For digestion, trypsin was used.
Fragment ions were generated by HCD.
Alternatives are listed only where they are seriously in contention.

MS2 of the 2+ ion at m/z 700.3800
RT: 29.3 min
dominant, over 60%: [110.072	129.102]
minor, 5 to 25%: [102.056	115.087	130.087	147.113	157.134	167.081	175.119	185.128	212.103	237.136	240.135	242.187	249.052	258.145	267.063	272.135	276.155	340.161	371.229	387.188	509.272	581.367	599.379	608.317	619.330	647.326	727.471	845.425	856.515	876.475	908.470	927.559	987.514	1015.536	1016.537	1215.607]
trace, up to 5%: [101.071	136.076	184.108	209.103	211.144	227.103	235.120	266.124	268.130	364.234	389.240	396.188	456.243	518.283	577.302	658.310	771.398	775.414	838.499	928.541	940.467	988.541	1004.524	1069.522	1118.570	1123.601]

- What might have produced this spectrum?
  LAPNQTKELEEK (99%)

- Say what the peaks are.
  imm(Q) = 101.07; imm(E) = 102.06; y1-H2O = 129.10; y1-NH3 = 130.09; y1 = 147.11; a2 = 157.13; b2 = 185.13; y2-H2O = 258.15; y2 = 276.16; int PNQ = 340.16; int KEL = 371.23; y3-H2O = 387.19; y4 = 518.28; y10++ = 608.32; y5 = 647.33; y6 = 775.41; y7 = 876.48; y8 = 1004.52; y9 = 1118.57